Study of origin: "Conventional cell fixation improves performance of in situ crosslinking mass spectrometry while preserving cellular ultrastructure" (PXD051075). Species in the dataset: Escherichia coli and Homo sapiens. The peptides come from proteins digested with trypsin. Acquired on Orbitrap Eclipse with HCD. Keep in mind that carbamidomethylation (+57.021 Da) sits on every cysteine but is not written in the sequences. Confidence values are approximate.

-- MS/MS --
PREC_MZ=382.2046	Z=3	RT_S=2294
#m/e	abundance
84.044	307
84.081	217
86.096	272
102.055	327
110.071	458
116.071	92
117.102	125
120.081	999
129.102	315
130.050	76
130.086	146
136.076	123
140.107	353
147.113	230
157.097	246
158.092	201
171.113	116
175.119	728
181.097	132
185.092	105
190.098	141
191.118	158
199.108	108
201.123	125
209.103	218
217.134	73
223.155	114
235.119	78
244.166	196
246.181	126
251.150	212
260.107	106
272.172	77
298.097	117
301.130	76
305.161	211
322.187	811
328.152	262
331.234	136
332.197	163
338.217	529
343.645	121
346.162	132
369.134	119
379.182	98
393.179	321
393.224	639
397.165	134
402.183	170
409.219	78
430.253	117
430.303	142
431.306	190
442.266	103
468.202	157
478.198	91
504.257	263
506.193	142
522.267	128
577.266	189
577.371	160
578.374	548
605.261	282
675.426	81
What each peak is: y1 +K = 147.113, y2 +K[Propionyl] = 331.234, b2 +HL = 251.150, b4 +TG = 409.219, y1-H2O = 129.102, y1-NH3 = 130.086, y3-H2O = 442.266, a2 = 223.155, imm(E-H2O) = 84.044, imm(K-NH3) = 84.081, imm(L/I) = 86.096, imm(E) = 102.055, imm(H) = 110.071, imm(F) = 120.081
Suggested sequence: HLTGEFEK[Propionyl]K, 65%
Measured neutral mass: 1143.592 Da